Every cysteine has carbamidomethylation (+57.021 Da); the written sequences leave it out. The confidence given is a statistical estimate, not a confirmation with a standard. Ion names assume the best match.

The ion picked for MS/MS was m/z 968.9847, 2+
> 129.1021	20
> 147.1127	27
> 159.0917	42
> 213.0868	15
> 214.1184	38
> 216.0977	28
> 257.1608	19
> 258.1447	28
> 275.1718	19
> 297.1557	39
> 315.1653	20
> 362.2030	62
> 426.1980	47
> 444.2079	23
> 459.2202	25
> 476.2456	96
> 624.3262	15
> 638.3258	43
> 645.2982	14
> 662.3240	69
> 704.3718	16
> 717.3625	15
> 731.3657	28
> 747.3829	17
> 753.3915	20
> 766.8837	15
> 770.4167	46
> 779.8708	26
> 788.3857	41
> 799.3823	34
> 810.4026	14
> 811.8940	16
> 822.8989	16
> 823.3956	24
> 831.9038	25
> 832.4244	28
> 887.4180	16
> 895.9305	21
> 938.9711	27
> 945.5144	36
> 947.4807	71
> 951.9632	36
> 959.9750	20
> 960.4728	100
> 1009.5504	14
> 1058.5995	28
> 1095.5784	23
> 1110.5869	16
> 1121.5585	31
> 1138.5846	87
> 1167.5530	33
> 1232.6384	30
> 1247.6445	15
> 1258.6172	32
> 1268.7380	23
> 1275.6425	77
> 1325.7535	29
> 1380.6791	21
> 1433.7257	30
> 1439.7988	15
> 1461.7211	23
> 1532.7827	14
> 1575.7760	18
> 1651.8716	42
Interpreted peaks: 129.1021 (y1-H2O), 147.1127 (y1), 159.0917 (immonium W), 214.1184 (b2), 216.0977 (internal SQ), 257.1608 (y2-H2O), 258.1447 (y2-NH3), 275.1718 (y2), 297.1557 (b3-H2O), 315.1653 (b3), 362.2030 (y3), 426.1980 (b4-H2O), 444.2079 (b4), 459.2202 (y4-NH3), 476.2456 (y4), 638.3258 (b12++), 645.2982 (y5-NH3), 662.3240 (y5), 731.3657 (b13++), 747.3829 (y13++), 753.3915 (b7-NH3), 770.4167 (b7), 779.8708 (b14-NH3++), 788.3857 (b14++), 799.3823 (y6), 822.8989 (b15-H2O++), 823.3956 (b15-NH3++), 831.9038 (b15++), 887.4180 (b16-NH3++), 895.9305 (b16++), 959.9750 (parent-H2O++), 960.4728 (parent-NH3++), 1009.5504 (b10), 1110.5869 (a11), 1121.5585 (b11-NH3), 1138.5846 (b11), 1167.5530 (y10), 1247.6445 (a12), 1258.6172 (b12-NH3), 1275.6425 (b12), 1380.6791 (y12), 1433.7257 (a13), 1461.7211 (b13), 1575.7760 (b14)
What it could be:
  [Carbamyl]-AVTELGRPAAEHWNSQK	99%
Modifications: carbamylation on the N-terminus; Precursor error: -0.1 ppm; Backbone bonds with an ion: 12 of 16; Stretches of unproven order: A1-V2, G6-R7, P8-A10

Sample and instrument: Taxonomy: Homo sapiens. Experimental condition: clinical group: histologically normal; time: adult; material: monocytes; extract: basic reversed-phase peptide fractionation; method: basic reversed-phase fractionation, LTQ Orbitrap Elite; fraction: 08. The peptide ions were fragmented by HCD.